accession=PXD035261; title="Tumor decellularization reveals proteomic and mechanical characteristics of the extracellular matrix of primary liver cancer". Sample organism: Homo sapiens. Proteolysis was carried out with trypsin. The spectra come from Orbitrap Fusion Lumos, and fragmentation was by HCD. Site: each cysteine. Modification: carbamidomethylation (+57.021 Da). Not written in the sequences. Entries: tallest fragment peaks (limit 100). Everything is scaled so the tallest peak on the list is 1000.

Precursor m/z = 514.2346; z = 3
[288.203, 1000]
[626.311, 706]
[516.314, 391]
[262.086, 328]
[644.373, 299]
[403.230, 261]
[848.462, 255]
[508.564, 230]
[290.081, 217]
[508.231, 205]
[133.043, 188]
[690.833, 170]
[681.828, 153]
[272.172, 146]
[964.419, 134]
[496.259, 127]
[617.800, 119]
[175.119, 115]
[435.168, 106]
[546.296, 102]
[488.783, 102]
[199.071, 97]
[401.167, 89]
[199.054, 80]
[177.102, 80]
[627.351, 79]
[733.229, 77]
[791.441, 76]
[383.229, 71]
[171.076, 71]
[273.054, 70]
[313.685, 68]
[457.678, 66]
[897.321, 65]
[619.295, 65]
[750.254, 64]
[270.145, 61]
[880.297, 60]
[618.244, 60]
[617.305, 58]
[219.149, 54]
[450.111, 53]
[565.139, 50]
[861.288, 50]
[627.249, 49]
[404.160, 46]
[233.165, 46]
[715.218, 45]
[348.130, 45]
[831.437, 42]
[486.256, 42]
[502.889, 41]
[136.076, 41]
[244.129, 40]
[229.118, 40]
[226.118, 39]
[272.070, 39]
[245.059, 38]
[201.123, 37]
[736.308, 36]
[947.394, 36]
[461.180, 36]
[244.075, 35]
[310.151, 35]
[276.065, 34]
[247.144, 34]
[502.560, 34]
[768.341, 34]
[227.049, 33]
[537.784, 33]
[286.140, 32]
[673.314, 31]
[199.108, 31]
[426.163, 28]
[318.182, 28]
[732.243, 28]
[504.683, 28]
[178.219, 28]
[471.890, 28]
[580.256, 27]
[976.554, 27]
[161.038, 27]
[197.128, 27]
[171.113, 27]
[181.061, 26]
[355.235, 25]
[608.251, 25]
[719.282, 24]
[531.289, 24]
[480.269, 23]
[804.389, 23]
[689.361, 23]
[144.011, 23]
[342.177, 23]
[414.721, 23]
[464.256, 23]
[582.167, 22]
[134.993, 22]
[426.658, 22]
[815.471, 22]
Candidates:
* CECN(deam)KGFQLDLR	very strong, 99%
Modified residues: deamidation on N4 | Molecular formula: C63H101N19O22S2 | Theoretical neutral mass: 1539.6810 Da | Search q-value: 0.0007 | From protein: Fibrillin-1 (FBN1, P35555) | Residues: 474-485 | Taxon: Homo sapiens | Precursor neutral mass: 1539.682 Da | Residues the ladder does not order: none
Ion assignments:
y2: 288.203
y10^2+: 626.311
y4: 516.314
a2: 262.086
y5: 644.373
y3: 403.230
y7: 848.462
prec-NH3^3+: 508.564
b2: 290.081
prec-H2O^3+: 508.231
a1: 133.043
y11^2+: 690.833
y11-H2O^2+: 681.828
y10-NH3^2+: 617.800
y1: 175.119
y9^2+: 546.296
y8^2+: 488.783
y5-NH3: 627.351
b6-NH3: 733.229
y6: 791.441
y5-H2O^2+: 313.685
b7: 897.321
b6: 750.254
b7-NH3: 880.297
b10-H2O^2+: 618.244
y10-H2O^2+: 617.305
b3: 450.111
b4: 565.139
b10^2+: 627.249
internal-CN(deam)K: 404.160
y7-NH3: 831.437
internal-N(deam)K: 244.129
internal-LD: 229.118
b2-H2O: 272.070
internal-LD-CO: 201.123
internal-CN(deam)KG: 461.180
internal-CN(deam): 276.065
y9-NH3^2+: 537.784
b6-H2O: 732.243
b8-NH3^2+: 504.683
y8: 976.554
y8-NH3^2+: 480.269